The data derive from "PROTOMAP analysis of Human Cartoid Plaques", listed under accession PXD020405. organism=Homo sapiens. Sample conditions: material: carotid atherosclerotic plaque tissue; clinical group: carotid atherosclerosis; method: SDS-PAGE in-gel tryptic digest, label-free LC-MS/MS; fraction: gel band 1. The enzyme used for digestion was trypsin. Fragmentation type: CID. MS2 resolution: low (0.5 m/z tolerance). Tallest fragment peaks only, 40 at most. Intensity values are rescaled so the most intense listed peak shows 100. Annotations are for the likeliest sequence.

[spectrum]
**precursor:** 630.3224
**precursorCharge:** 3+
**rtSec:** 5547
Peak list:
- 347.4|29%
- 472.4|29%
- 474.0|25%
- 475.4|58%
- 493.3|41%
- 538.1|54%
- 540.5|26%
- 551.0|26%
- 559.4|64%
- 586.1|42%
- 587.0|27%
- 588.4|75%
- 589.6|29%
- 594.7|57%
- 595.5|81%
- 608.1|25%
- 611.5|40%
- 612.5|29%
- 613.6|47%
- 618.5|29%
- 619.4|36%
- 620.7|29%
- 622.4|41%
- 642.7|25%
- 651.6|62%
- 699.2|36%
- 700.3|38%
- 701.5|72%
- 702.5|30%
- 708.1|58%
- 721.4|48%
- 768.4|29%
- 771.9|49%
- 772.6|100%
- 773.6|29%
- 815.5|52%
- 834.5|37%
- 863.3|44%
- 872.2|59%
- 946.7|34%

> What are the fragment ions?
347.4 → y3 +SIK
475.4 → y4 +Q
588.4 → y5 +I
701.5 → y6 +L
772.6 → y7 +A
946.7 → y8 +C(+71.04)
474.0 → y8++
538.1 → y9++ +Q
595.5 → y10++ +D
611.5 → y16+++
472.4 → b9++
559.4 → b10++ +C(+71.04)
651.6 → b12++ +AL
708.1 → b13++ +I
771.9 → b14++ +Q
872.2 → b16++ +SI
815.5 → b15++ or b8
589.6 → y5 13C
702.5 → y6 13C
773.6 → y7 13C

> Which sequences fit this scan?
GNRGDSIDQC(+71.04)ALIQSIK
Estimated probability: 90%
Other candidates: none

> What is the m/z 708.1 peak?
It is b13++ at m/z 708.1: the first 13 residues (GNRGDSIDQCALI), charge 2+.